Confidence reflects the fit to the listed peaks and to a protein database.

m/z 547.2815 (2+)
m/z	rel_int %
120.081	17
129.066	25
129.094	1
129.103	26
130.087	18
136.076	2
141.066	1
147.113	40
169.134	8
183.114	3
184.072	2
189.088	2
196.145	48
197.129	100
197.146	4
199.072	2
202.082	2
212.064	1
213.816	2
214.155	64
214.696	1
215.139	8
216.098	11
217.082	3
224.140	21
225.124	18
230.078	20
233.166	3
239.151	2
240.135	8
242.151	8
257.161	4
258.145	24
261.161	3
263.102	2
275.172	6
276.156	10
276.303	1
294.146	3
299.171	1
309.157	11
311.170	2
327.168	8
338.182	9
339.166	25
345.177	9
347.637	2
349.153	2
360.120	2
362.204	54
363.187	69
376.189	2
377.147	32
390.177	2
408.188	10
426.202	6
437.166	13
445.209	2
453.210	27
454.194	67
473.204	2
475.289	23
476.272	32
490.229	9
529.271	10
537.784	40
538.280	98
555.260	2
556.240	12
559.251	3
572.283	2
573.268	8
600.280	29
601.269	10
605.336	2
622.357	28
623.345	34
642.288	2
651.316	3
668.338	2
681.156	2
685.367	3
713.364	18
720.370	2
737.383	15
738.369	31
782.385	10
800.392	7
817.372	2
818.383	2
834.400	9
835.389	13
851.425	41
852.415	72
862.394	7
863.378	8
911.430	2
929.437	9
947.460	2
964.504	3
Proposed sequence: QINDFISQ[Deamidated]K
Confidence: 0.98
Chemical formula: C48H76N12O17 | Monoisotopic mass: 1092.5451 Da | Bond coverage: 7 of 8 | Protein match: Serpin A12 (SERPINA12, Q8IW75) | Organism: Homo sapiens | Observed mass: 1092.548 Da
Peak annotations: y1+ +K at 147.113, y2+ +Q[Deamidated] at 276.156, y3+ +S at 363.187, y4+ +I at 476.272, y5+ +F at 623.345, y6+ +D at 738.369, y7+ +N at 852.415, b2+ +QI at 242.151, y1-H2O+ at 129.103, y1-NH3+ at 130.087, y2-H2O+ at 258.145, y3-H2O+ at 345.177, y5-H2O+ at 605.336, y7-H2O+ at 834.400, y7-NH3+ at 835.389, b2-H2O+ at 224.140, b2-NH3+ at 225.124, b3-H2O+ at 338.182, b3-NH3+ at 339.166, b4-H2O+ at 453.210, b4-NH3+ at 454.194, b5-H2O+ at 600.280, b5-NH3+ at 601.269, b6-H2O+ at 713.364, b7-H2O+ at 800.392, b8-H2O+ at 929.437, a2+ at 214.155, precursor-H2O++ at 538.280, int(SQ[Deamidated]-CO) at 189.088, int(SQ[Deamidated]-H2O) at 199.072, int(ND-CO) at 202.082, int(SQ[Deamidated]) at 217.082, int(ND) at 230.078, int(FI-CO) at 233.166, int(FI) at 261.161, int(DF) at 263.102, int(DFI) at 376.189, int(NDF) at 377.147, int(INDF) at 490.229, F immonium at 120.081

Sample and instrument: Sampled organism(s): Homo sapiens. Proteolytic enzyme: trypsin. Fragmentation type: HCD.